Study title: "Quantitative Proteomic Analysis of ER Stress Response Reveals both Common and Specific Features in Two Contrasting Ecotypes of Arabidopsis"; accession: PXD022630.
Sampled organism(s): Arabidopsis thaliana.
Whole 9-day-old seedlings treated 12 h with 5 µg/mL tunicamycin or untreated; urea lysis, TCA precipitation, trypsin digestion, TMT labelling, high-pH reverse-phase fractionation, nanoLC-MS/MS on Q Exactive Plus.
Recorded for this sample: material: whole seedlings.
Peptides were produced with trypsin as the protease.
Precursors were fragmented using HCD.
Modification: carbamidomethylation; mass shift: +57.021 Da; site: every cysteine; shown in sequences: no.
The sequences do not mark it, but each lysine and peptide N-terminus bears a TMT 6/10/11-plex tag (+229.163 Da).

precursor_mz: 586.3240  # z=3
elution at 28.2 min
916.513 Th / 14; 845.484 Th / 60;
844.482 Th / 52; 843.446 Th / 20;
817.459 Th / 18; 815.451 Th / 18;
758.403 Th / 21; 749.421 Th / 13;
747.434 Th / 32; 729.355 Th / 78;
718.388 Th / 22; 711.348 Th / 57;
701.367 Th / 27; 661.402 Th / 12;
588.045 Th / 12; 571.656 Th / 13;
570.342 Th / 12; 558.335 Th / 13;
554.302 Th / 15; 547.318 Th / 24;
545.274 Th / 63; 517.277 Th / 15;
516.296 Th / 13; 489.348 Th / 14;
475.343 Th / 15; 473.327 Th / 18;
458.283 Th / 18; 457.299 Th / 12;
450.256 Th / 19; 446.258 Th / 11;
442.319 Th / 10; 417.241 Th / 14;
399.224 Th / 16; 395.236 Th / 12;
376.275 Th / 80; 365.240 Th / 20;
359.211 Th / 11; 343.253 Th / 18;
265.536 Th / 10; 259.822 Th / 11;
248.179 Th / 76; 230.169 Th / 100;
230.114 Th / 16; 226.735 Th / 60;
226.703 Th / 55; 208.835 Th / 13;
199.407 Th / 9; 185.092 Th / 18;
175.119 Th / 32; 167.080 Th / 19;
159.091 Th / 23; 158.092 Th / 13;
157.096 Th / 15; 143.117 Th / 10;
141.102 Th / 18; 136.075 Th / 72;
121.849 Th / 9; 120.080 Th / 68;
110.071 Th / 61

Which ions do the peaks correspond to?
158.092 (y1-NH3), 175.119 (y1), 230.169 (whole tag), 359.211 (b1), 399.224 (internal PSLT), 517.277 (a3), 545.274 (b3), 547.318 (y5), 701.367 (a5), 711.348 (b5-H2O), 729.355 (b5), 747.434 (y7), 844.482 (y8)

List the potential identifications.
EGEPSIAPSLTLTGR
Estimated confidence: 0.99

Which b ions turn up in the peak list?
b1, b3 and b5.

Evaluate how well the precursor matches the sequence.
The calculated m/z comes out at 586.3263, for an error of -3.9 ppm.

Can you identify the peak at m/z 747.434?
m/z 747.434 is y7: the last 7 residues (SLTLTGR), charge 1+.